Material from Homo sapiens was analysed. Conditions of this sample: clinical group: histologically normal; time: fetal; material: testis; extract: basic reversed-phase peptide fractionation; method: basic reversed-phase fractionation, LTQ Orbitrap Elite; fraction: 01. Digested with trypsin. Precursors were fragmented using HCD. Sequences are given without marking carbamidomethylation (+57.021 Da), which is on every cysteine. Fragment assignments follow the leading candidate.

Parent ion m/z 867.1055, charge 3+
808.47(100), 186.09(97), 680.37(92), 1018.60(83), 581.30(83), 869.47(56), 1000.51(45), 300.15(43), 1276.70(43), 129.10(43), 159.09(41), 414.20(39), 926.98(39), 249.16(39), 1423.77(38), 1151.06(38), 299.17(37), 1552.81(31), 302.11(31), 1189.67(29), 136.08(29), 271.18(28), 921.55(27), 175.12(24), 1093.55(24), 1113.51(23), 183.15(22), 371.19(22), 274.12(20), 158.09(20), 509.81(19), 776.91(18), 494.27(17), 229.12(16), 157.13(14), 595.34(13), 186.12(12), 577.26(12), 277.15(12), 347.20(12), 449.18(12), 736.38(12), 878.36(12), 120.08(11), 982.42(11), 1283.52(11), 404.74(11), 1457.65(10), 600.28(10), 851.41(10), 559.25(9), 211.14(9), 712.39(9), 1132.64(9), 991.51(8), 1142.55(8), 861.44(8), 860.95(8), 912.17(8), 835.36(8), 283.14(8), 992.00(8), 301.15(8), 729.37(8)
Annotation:
y7: 808.47
b2: 186.09
y6: 680.37
y9: 1018.60
y5: 581.30
y16 2+: 869.47
y18 2+: 1000.51
AID internal: 300.15
y12: 1276.70
Imm-W: 159.09
b4: 414.20
y17 2+: 926.98
y13: 1423.77
y20 2+: 1151.06
b3: 299.17
y14: 1552.81
DW internal: 302.11
y11: 1189.67
a3: 271.18
y8: 921.55
y1: 175.12
y19 2+: 1093.55
PI-CO internal: 183.15
DW-CO internal: 274.12
a2: 158.09
y9 2+: 509.81
y14 2+: 776.91
y4: 494.27
ID internal: 229.12
y11 2+: 595.34
GK internal: 186.12
y3: 347.20
DWF internal: 449.18
Imm-F: 120.08
y7 2+: 404.74
b5: 600.28
PI internal: 211.14
y13 2+: 712.39
y10: 1132.64
y18-H2O 2+: 991.51
y20-NH3 2+: 1142.55
y16-NH3 2+: 860.95
y18-NH3 2+: 992.00
DGK internal: 301.15
Candidate: (+43.01)-AAIDWFDGKEFSGNPIKVSFATR
Confidence: 99%
Also possible: -
Mods: carbamylation on the N-terminus
Precursor error: +3.1 ppm
Matched intensity: 81%
Backbone bonds with an ion: 19 of 22